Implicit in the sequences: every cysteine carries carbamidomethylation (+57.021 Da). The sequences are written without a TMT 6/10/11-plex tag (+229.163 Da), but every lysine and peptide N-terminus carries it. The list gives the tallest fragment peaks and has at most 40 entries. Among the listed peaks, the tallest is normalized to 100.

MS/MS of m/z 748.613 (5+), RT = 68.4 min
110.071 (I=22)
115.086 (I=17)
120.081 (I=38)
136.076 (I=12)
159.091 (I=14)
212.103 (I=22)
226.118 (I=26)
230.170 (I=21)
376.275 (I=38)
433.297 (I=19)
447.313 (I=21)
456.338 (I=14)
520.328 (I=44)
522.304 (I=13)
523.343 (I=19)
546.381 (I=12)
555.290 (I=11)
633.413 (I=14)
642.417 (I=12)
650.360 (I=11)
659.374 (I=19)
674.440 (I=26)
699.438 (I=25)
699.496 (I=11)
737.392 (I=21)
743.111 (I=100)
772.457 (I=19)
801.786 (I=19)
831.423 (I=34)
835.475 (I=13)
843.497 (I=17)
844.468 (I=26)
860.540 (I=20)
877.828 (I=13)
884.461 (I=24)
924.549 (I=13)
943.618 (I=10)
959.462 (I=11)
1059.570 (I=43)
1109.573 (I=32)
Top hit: ILWGPQLVTVHVKDENDQVPQFSQAIYR (90%)
Chemical formula: C166[13C]8H270N42[15N]2O47; Calculated monoisotopic mass: 3738.0299 Da; Bonds covered: 11 of 27; From protein: Cadherin-16 (Cdh16, O88338); Taxon: Mus musculus
Fragment annotation: 522.304 y4; 650.360 y5; 737.392 y6; 884.461 y7; 1109.573 y9; 555.290 y9^2; 456.338 b2; 642.417 b3; 699.438 b4; 924.549 b6; 801.786 b17^3; 844.468 b18^3; 110.071 Imm-H; 120.081 Imm-F; 136.076 Imm-Y; 159.091 Imm-W; 230.170 intact tag

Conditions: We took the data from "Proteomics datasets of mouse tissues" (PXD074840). Derived from Mus musculus. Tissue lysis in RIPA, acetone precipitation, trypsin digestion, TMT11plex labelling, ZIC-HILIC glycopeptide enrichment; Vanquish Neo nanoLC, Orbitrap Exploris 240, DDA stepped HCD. Conditions of this sample: strain: C57BL/6N; sex: male and female mixed in TMT set. The peptides come from proteins digested with trypsin. Setup: Orbitrap Exploris 240, HCD.